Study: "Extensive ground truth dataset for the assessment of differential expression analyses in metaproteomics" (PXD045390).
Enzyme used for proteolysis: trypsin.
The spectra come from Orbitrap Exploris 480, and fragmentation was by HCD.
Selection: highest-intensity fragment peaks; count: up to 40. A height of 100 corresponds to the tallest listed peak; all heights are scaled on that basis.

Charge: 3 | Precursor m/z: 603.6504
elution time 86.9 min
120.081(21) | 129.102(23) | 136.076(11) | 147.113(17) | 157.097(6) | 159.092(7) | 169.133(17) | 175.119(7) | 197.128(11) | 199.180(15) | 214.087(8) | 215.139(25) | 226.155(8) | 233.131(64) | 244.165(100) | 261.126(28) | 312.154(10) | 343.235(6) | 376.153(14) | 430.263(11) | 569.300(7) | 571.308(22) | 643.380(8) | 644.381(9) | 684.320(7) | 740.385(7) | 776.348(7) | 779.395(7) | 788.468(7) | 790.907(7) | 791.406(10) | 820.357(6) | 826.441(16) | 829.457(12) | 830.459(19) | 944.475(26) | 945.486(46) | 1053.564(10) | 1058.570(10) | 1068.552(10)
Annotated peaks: 147.11: y1 +K | 569.30: y5 | 826.44: y8 +GTV | 1053.56: y11 +GGI | 740.39: y15 2+ | 129.10: y1-H2O | 312.15: b3-H2O | 215.14: a2
Proposed peptide: EISPTDIGGIGTVDIHGK
How sure: 90%
Could also be: nothing close
Modifications: none
Theoretical neutral mass: 1807.9316 Da
Precursor mass error: -1.2 ppm
Explained intensity: 17%
Protein's organism: Rhizobium johnstonii
Measured neutral mass: 1807.929 Da
Looks chimeric with: M[Oxidation]LDWNVSVPK [z=2] - 244.17: y2 | 261.13: b2 | 343.24: y3 | 376.15: b3 | 430.26: y4 | 829.46: y7 | 944.48: y8